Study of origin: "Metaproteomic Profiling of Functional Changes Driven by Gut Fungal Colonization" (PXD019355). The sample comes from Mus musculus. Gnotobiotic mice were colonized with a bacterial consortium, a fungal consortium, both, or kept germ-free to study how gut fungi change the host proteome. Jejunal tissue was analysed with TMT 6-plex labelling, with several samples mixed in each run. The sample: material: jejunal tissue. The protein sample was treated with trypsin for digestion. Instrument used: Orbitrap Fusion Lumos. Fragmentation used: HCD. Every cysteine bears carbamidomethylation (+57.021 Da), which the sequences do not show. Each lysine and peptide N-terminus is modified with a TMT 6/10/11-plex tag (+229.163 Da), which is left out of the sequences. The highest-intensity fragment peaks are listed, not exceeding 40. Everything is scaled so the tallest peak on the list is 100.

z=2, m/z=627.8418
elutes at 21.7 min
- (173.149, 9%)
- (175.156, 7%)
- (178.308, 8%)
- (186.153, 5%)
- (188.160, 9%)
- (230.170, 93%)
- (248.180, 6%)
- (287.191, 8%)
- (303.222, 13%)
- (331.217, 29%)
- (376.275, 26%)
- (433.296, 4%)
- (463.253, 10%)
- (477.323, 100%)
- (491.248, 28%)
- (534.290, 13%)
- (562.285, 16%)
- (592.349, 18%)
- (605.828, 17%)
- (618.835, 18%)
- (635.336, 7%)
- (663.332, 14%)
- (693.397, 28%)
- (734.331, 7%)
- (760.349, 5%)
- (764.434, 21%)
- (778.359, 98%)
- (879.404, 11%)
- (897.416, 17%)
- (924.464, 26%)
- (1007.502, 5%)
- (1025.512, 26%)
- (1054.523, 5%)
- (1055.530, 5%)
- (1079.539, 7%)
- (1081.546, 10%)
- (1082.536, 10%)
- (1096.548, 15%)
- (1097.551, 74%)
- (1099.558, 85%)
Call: TCATDTK
Probability: 0.99
Modified residues: only the fixed ones
Monoisotopic mass: 1253.6691 Da
Explained intensity: 63%
Bond coverage: 6 of 6
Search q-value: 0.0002
Neutral mass: 1253.669 Da
Peptide ends: one end was not made by the enzyme
Fragment annotation:
tag ion 230.170
a1 303.222
b1 331.217
y1 376.275
a2 463.253
y2 477.323
b2 491.248
a3 534.290
b3 562.285
y3 592.349
parent-H2O^2+ 618.835
a4 635.336
b4 663.332
y4 693.397
b5-H2O 760.349
y5 764.434
b5 778.359
b6 879.404
y6 924.464